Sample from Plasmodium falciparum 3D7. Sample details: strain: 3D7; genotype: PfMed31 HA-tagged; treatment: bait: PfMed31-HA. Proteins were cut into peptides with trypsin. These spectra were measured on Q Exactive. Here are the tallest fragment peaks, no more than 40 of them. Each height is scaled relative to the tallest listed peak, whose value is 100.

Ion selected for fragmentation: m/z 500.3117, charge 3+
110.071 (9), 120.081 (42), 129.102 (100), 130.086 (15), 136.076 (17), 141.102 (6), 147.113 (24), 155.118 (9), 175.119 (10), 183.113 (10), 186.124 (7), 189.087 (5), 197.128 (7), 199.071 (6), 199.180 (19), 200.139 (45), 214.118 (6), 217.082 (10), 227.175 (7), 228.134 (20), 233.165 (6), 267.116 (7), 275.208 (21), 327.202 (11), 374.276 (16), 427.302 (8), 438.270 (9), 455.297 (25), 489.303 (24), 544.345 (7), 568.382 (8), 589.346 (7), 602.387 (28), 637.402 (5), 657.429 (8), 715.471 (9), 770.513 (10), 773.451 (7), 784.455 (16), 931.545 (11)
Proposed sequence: KLNVISEIIDVKK
Est. probability: 0.99
Mods: none
Theoretical neutral mass: 1497.9130 Da
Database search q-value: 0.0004
Protein: FHA domain-containing protein (PF3D7_1419000, Q8ILR0)
Order taken from the database: K1-V4, S6-E7
Assignments: 129.10 is y1-H2O | 130.09 is y1-NH3 | 147.11 is y1 | 275.21 is y2 | 327.20 is int LNV | 374.28 is y3 | 427.30 is a4 | 438.27 is b4-NH3 | 455.30 is b4 | 489.30 is y4 | 568.38 is b5 | 602.39 is y5 | 637.40 is b6-H2O | 715.47 is y6 | 784.46 is b7 | 931.55 is y8